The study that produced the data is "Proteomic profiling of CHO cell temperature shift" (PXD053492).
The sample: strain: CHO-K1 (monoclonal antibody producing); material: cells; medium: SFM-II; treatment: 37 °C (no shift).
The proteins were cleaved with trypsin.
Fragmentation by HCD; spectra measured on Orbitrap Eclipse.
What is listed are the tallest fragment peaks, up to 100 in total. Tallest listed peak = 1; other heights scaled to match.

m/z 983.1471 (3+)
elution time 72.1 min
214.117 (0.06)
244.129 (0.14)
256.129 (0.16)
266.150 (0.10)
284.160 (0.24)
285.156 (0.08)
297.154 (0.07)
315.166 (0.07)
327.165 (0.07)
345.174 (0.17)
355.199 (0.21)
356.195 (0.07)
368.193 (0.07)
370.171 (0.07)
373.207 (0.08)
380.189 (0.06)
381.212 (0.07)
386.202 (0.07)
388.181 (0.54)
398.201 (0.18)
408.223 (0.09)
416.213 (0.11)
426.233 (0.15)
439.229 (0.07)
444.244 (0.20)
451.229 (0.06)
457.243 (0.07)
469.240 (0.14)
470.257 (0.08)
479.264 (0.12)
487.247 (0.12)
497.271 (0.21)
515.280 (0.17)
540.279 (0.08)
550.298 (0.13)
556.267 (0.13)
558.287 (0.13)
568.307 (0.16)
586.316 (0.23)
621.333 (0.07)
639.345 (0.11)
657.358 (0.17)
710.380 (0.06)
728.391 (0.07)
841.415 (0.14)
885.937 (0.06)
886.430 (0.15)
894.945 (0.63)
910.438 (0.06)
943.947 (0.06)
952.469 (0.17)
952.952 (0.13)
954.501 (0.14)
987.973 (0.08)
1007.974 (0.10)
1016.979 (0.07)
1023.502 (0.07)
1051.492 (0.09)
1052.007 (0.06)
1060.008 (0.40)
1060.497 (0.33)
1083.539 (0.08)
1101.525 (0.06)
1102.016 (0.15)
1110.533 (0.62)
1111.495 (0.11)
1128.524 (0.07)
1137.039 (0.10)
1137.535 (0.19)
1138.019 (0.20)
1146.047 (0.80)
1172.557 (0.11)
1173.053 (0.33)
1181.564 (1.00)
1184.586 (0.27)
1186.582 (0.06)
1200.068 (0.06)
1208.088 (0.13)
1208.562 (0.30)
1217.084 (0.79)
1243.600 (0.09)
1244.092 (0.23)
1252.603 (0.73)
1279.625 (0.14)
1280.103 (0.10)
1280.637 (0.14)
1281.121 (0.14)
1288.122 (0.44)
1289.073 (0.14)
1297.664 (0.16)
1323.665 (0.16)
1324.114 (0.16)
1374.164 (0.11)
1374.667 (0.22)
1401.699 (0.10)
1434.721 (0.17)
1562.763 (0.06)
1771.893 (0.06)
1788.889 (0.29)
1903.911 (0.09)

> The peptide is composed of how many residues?
A total of 29 residues.

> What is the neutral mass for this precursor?
2946.419 Da, obtained as 3 × (m/z − 1.00728).

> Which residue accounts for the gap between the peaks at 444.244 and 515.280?
Measured gap 71.036 versus residue mass 71.037: a match to alanine (A).

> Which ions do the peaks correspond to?
int. AAA 214.117; int. TAA 244.129; int. PGT 256.129; int. PAP 266.150; b3-18 284.160; int. AAAA 285.156; int. TAAA 315.166; int. APGT 327.165; int. TTAA 345.174; b4-18 355.199; y4-18 370.171; b4 373.207; y4 388.181; b5-18 426.233; b5 444.244; y9-17^2+ 469.240; b6-18 497.271; b6 515.280; y6 556.267; b7-18 568.307; b7 586.316; b8-18 639.345; b8 657.358; b9-18 710.380; b9 728.391; y8 841.415; y16-18^2+ 885.937; y16-17^2+ 886.430; y16^2+ 894.945; y17-17^2+ 943.947; y17^2+ 952.469; y9 954.501; y18-17^2+ 1007.974; y19-17^2+ 1051.492; y19^2+ 1060.008; y10 1083.539; y20-18^2+ 1101.525; y20-17^2+ 1102.016; y20^2+ 1110.533; y21-18^2+ 1137.039; y21-17^2+ 1137.535; y21^2+ 1146.047; y22-18^2+ 1172.557; y22-17^2+ 1173.053; y22^2+ 1181.564; y11 1184.586; y23-18^2+ 1208.088; y23-17^2+ 1208.562; y23^2+ 1217.084; y24-18^2+ 1243.600; y24-17^2+ 1244.092; y24^2+ 1252.603; y25-17^2+ 1279.625; b25^2+ 1280.637; y25^2+ 1288.122; y12 1297.664; y27^2+ 1374.164; y27^2+ isotope 1374.667; y13 1434.721; y16 1788.889; y17 1903.911

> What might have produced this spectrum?
VTTAAAAAATSQDPEQHLTELREPAPGTN
Certainty: confident

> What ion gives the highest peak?
At m/z 1181.564: y22^2+, corresponding to the last 22 residues (AATSQDPEQHLTELREPAPGTN), charge 2+.